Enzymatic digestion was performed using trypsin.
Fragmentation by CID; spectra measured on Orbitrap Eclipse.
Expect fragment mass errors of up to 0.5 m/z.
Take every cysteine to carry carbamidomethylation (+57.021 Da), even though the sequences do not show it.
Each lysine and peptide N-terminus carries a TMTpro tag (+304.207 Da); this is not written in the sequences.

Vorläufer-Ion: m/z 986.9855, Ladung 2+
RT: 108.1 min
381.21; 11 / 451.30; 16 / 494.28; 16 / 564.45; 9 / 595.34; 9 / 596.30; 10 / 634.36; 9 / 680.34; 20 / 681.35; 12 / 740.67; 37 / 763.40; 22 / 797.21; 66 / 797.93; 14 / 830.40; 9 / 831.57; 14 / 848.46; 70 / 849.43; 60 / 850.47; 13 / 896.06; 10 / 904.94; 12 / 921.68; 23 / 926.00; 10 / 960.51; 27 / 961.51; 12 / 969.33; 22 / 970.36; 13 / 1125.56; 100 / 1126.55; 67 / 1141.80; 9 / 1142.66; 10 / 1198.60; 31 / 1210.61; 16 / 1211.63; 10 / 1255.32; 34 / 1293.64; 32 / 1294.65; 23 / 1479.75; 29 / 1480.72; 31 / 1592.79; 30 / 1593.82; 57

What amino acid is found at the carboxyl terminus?
F (phenylalanine).

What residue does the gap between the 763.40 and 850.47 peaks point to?
The step is 87.07; serine (S) has residue mass 87.03 and matches it.

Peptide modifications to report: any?
No, nothing to report.

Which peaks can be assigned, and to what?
{"381.21": "y3+", "494.28": "y4+", "634.36": "b3+", "680.34": "y5+", "763.40": "b4+", "830.40": "y7-H2O+", "848.46": "y7+", "850.47": "b5+", "960.51": "b6-H2O+", "1125.56": "b7+", "1126.55": "b7+ isotope", "1210.61": "y10+", "1211.63": "y10+ isotope", "1293.64": "b9+", "1294.65": "b9+ isotope", "1479.75": "b10+", "1480.72": "b10+ isotope", "1592.79": "b11+"}

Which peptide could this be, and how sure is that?
DDVESQFPAWISQF
Est. probability: 0.99

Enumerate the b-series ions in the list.
b3, b4, b5, b7, b9, b10 and b11.